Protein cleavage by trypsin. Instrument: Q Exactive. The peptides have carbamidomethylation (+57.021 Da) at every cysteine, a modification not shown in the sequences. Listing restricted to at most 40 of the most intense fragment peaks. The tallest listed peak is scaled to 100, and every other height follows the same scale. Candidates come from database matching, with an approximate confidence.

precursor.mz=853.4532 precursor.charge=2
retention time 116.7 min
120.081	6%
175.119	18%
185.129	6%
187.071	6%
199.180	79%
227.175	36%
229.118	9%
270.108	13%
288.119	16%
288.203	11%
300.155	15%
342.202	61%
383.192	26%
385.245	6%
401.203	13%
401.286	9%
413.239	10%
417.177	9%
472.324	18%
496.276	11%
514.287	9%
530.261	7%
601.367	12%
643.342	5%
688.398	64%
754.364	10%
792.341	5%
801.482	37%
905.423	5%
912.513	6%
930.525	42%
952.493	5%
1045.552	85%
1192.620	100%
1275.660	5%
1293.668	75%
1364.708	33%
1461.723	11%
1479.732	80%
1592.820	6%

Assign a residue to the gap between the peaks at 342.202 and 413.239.
A difference of 71.037 is observed; it matches alanine (A), residue mass 71.037.

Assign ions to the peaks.
mz,ion
175.119,y1 +R
288.203,y2 +L
401.286,y3 +L
472.324,y4 +A
601.367,y5 +E
688.398,y6 +S
801.482,y7 +I
930.525,y8 +E
1045.552,y9 +D
1192.620,y10 +F
1293.668,y11 +T
1364.708,y12 +A
1479.732,y13 +D
1592.820,y14 +L
227.175,b2 +IL
342.202,b3 +D
413.239,b4 +A
514.287,b5 +T
905.423,b8 +FDE
912.513,y8-18
1275.660,y11-18
1461.723,y13-18
496.276,b5-18
643.342,b6-18
199.180,a2
385.245,a4
185.129,int. AL
187.071,int. DA
229.118,int. LD
270.108,int. DAT-18
288.119,int. DAT
300.155,int. LDA
401.203,int. LDAT
120.081,F immonium

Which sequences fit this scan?
ILDATFDEISEALLR
Confidence: 99%

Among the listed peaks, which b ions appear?
b2, b3, b4, b5 and b8.

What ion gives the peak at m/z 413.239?
m/z: 413.239 | Ion: b4 | Description: the first 4 residues (ILDA), charge 1+

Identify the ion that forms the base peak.
m/z 1192.620 = y10; the last 10 residues (FDEISEALLR), charge 1+.